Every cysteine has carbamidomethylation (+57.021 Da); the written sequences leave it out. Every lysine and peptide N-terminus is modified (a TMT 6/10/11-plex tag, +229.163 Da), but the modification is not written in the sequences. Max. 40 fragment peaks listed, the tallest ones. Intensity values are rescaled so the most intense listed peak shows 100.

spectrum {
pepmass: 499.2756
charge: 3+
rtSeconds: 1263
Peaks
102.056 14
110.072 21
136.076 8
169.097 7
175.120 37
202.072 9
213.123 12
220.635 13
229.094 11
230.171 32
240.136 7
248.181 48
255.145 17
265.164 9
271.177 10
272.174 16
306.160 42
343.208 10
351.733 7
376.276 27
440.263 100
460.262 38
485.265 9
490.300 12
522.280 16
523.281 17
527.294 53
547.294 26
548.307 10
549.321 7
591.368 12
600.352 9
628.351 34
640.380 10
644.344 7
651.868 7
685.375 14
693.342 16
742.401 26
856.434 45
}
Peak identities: 175.120 is y1 +R | 272.174 is y2 +P | 343.208 is y3 +A | 440.263 is y4 +P | 220.635 is y4++ | 527.294 is y5 +S | 640.380 is y6 +L | 460.262 is b2 +ET | 628.351 is b4 +PA | 685.375 is b5 +G | 742.401 is b6 +G | 856.434 is b7 +N | 255.145 is y2-NH3 | 169.097 is internal PA | 229.094 is internal GGN | 102.056 is immonium E | 230.171 is whole tag
Candidate sequences:
1. ETPAGGNLSPAPR (high, 99%)
Calculated mass: 1494.7993 Da; Backbone bonds with an ion: 10 of 12; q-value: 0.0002; Neutral mass: 1494.805 Da

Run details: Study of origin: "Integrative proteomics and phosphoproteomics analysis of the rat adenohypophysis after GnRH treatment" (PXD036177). The biological material was derived from Rattus norvegicus. Sample details: material: adenohypophysis; multiplexed conditions: negative control and GnRH (gonadorelin) treated. The protease here was trypsin. Instrument and fragmentation method: Q Exactive HF, HCD.